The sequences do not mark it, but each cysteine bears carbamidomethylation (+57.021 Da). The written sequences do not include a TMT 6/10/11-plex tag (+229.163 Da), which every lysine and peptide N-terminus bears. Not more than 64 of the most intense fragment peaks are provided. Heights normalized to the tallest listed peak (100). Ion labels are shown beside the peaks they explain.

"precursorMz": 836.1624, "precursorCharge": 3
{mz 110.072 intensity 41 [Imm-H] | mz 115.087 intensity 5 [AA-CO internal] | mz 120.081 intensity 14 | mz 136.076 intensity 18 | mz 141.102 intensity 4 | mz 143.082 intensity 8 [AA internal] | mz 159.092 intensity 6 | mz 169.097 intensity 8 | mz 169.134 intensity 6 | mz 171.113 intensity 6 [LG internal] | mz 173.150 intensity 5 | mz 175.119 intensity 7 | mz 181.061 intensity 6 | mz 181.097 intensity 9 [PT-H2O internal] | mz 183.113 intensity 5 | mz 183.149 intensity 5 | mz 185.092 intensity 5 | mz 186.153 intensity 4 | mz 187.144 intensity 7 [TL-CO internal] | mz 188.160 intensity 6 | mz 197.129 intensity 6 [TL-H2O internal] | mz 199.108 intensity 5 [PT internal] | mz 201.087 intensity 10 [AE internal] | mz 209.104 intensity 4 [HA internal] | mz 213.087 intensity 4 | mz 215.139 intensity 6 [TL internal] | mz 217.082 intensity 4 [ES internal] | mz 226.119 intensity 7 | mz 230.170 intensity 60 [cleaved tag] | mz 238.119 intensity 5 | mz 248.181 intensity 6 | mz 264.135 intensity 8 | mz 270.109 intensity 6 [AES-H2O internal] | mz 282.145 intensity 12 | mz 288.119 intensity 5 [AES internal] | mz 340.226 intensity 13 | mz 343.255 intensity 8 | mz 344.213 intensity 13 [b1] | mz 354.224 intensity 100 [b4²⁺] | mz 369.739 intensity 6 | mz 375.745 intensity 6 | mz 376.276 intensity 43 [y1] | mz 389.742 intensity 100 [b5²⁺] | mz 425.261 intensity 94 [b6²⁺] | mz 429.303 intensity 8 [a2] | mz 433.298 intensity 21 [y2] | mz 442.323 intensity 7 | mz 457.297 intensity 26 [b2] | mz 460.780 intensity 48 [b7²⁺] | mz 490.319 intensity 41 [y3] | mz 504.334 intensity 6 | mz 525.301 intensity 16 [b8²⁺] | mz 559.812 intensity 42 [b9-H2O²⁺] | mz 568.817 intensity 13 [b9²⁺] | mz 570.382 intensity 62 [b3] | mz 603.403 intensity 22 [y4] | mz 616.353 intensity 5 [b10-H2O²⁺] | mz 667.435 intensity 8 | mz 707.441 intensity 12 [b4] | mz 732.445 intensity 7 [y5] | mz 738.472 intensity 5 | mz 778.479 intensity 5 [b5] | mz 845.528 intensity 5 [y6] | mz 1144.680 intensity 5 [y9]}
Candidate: NILHAAAESLIPTTLELGGK, 99%
Modifications: only the fixed ones | Monoisotopic mass: 2505.4572 Da | Precursor mass error: +3.2 ppm | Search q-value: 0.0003

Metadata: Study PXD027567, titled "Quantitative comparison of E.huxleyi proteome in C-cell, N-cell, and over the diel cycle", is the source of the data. Species of origin: Emiliania huxleyi. Cleaved with trypsin. Acquisition details: instrument Q Exactive HF, fragmentation HCD.